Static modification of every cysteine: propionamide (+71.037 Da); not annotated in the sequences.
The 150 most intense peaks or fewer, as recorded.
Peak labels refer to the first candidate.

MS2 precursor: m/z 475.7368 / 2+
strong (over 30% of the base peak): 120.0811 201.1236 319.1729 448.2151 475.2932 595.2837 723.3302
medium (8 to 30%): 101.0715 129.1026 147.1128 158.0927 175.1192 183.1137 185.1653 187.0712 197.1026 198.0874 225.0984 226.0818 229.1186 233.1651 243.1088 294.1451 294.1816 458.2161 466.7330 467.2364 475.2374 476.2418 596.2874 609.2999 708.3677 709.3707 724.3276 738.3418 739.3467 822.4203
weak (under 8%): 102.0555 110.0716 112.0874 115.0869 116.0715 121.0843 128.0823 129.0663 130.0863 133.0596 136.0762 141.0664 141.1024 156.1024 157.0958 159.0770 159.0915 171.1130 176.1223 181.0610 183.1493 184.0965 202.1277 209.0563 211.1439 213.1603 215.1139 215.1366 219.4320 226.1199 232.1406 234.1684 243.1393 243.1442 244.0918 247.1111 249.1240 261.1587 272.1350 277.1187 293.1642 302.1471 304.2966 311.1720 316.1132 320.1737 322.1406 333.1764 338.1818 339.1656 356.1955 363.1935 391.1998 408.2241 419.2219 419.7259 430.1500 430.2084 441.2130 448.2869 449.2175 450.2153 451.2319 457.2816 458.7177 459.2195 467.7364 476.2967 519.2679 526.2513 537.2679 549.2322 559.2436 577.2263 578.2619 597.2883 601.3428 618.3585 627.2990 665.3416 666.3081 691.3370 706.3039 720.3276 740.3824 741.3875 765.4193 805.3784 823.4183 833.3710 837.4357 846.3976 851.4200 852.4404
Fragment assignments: a1 (101.0715); Imm-E (102.0555); Imm-R-NH3 (112.0874); Imm-F (120.0811); Imm-F M+1 (121.0843); y1-NH3 (158.0927); y1 (175.1192); y1 M+1 (176.1223); a2 (215.1139); b2-H2O (225.0984); b2-NH3 (226.0818); y2 (232.1406); b2 (243.1088); y3-NH3 (302.1471); y3 (319.1729); y3 M+1 (320.1737); b3-H2O (338.1818); b3-NH3 (339.1656); b3 (356.1955); y4-H2O (430.2084); y4 (448.2151); y4 M+1 (449.2175); precursor-H2O++ (466.7330); precursor-H2O++ M+1 (467.2364); precursor-H2O++ M+2 (467.7364); y5-NH3 (578.2619); y5 (595.2837); y5 M+1 (596.2874); y5 M+2 (597.2883); y6-NH3 (691.3370); y6 (708.3677); y6 M+1 (709.3707); y7-NH3 (805.3784)
Putative peptide: QNLFESGR [90%]
Error: -2.8 ppm
Bond coverage: 6 of 7
Measured neutral mass: 949.459 Da
Order not shown by the fragments: Q1-N2

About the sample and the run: The digest was prepared with trypsin. Spectra were acquired on Q Exactive.